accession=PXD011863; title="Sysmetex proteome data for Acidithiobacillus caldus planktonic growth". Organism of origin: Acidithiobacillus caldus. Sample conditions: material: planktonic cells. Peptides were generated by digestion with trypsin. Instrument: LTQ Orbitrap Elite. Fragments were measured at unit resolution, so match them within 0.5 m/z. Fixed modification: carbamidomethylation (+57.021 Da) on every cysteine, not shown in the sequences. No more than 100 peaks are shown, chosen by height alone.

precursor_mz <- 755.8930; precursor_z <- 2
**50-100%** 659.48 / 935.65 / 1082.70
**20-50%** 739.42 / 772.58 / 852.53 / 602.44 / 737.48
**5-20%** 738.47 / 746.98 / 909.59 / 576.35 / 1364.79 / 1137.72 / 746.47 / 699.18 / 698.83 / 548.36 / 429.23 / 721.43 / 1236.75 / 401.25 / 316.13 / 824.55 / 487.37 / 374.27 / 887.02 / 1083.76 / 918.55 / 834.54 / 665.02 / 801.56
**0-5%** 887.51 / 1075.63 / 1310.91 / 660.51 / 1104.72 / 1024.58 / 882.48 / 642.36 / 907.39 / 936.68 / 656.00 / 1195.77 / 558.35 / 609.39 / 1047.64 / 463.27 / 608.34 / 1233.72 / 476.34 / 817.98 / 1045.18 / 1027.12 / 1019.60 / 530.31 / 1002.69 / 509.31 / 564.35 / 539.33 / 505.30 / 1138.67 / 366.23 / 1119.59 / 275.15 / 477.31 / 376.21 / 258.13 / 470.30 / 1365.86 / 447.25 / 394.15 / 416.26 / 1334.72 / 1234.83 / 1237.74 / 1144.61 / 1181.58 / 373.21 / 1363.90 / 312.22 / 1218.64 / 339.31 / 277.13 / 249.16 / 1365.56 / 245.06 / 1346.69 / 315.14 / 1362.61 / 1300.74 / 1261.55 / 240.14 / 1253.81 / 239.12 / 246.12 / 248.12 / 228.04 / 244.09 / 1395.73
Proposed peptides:
#1 AEDIFYIGDLVQK (99%)
Modified residues: none
Calculated monoisotopic mass: 1509.7715 Da
Share of listed intensity explained: 74%
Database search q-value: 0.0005
From protein: DNA-directed RNA polymerase subunit alpha (rpoA, A0A1E7YTV7)
Protein positions: 270-282
Species: Acidithiobacillus caldus
Residues whose order the peaks leave open: A1-E2
Explained peaks:
275.15	y2
316.13	b3
374.27	y3
401.25	a4
429.23	b4
487.37	y4
548.36	a5
558.35	b5-H2O
576.35	b5
602.44	y5
642.36	y6-NH3
656.00	y11(2+)
659.48	y6
660.51	y6+i
721.43	b6-H2O
739.42	b6
746.98	parent-H2O(2+)
772.58	y7
824.55	a7
834.54	b7-H2O
852.53	b7
909.59	b8
918.55	y8-NH3
935.65	y8
936.68	y8+i
1024.58	b9
1082.70	y9
1083.76	y9+i
1119.59	b10-H2O
1137.72	b10
1138.67	b10+i
1195.77	y10
1236.75	b11
1237.74	b11+i
1310.91	y11
1364.79	b12